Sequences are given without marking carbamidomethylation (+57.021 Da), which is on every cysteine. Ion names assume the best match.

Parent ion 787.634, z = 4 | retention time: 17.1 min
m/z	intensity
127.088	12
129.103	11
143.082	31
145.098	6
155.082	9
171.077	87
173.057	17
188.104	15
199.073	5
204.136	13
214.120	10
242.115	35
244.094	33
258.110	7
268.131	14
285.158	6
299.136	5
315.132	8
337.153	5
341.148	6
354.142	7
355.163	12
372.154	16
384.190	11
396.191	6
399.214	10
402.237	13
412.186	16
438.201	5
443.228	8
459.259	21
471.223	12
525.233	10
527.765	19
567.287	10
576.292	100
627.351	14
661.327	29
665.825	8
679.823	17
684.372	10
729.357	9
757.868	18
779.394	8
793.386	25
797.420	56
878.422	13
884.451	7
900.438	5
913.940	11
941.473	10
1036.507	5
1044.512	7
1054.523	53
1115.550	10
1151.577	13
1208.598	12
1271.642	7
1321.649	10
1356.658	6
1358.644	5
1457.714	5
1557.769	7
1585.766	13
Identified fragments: none
Peptide: no reliable match
Measured neutral mass: 3146.507 Da

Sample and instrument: Derived from Homo sapiens. The enzyme used for digestion was trypsin. Acquisition was done on Q Exactive.